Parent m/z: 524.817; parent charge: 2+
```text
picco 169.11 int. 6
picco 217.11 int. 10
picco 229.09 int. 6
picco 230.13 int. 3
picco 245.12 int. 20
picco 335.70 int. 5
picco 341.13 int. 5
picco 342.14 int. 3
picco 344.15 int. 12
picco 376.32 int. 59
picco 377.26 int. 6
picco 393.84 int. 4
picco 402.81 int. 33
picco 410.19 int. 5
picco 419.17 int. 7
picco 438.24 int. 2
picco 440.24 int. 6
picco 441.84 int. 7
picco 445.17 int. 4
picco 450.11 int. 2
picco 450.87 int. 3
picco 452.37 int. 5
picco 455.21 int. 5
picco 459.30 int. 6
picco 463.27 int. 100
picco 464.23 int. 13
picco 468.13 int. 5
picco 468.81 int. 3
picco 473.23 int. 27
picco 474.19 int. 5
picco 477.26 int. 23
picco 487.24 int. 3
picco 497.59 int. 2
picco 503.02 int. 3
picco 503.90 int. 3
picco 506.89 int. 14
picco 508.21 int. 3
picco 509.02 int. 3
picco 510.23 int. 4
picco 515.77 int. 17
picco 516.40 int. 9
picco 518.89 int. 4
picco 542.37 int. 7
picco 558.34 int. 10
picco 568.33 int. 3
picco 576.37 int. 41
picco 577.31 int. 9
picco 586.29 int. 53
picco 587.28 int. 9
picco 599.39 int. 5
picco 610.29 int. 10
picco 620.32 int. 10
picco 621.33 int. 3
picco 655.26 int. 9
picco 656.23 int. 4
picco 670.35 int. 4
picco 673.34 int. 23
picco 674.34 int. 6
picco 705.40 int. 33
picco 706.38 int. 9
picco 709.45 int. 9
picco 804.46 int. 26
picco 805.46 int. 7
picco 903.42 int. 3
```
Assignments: 376.32 = y(1) +K(tmt); 463.27 = y(2) +S; 576.37 = y(3) +L; 705.40 = y(4) +E; 804.46 = y(5) +V; 402.81 = y(5)++; 245.12 = b(2) +LM; 344.15 = b(3) +V; 473.23 = b(4) +E; 586.29 = b(5) +L; 673.34 = b(6) +S; 455.21 = b(4)-H2O; 568.33 = b(5)-H2O; 655.26 = b(6)-H2O; 217.11 = a(2); 558.34 = y(3)-H2O or a(5); 515.77 = precursor-H2O++; 377.26 = y(1) isotope; 464.23 = y(2) isotope; 474.19 = b(4) isotope; 577.31 = y(3) isotope; 587.28 = b(5) isotope; 656.23 = b(6)-H2O isotope; 674.34 = b(6) isotope; 706.38 = y(4) isotope; 805.46 = y(5) isotope
Possible peptides:
- LMVELSK(tmt) - 99%
PTMs: a TMT 6/10/11-plex tag on K7
Molecular formula: C44[13C]4H86N9[15N]O13S
Backbone bonds with an ion: 5 of 6
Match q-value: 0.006
Source protein: T-complex protein 1 subunit epsilon (CCT5, P48643)
Location: 90-96
Organism: Homo sapiens
Order not shown by the fragments: L1-M2

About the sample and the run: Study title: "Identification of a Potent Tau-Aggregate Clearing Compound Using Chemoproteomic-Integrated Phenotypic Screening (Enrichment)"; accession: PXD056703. This sample is of Homo sapiens origin. The sample: strain: SH-SY5Y; material: cell lysate; extract: streptavidin enrichment of probe-labelled proteins. Protease: trypsin. The instrument was Orbitrap Fusion Lumos, and the fragmentation method was CID. MS2 resolution: low (0.5 m/z tolerance).